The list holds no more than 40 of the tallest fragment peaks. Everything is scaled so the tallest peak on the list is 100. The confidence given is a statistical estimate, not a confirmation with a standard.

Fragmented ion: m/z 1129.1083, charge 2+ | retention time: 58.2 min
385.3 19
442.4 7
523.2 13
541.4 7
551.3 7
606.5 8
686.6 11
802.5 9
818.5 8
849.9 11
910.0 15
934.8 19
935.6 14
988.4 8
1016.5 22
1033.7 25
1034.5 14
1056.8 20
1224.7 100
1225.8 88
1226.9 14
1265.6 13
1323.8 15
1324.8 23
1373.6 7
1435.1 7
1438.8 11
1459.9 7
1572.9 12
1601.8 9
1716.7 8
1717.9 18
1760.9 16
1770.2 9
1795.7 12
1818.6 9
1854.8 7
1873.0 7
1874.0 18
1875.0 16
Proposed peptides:
1) SQLLVDYDVPAEQITSLPLR, high, 90%
Monoisotopic mass: 2256.2002 Da; Precursor mass error: +0.8 ppm; Matched intensity: 61%; Bond coverage: 9 of 19; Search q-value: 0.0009; Organism: Acanthamoeba castellanii; Observed mass: 2256.202 Da
Annotation: {"y3": 385.3, "b4": 442.4, "b5-18": 523.2, "b5": 541.4, "y6": 686.6, "b7-17": 802.5, "b8": 934.8, "b9-17": 1016.5, "b9": 1033.7, "b9 isotope": 1034.5, "y9": 1056.8, "y11": 1224.7, "y11 isotope": 1225.8, "y12": 1323.8, "y13": 1438.8, "y14": 1601.8, "b17-18": 1854.8, "b17": 1873.0}

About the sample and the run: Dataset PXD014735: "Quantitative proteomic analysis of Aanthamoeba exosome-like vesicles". The sample originates from Acanthamoeba castellanii. Enzyme: trypsin. Fragment spectra were generated by CID and measured on LTQ Orbitrap. Fragment m/z values are accurate only to about 0.5.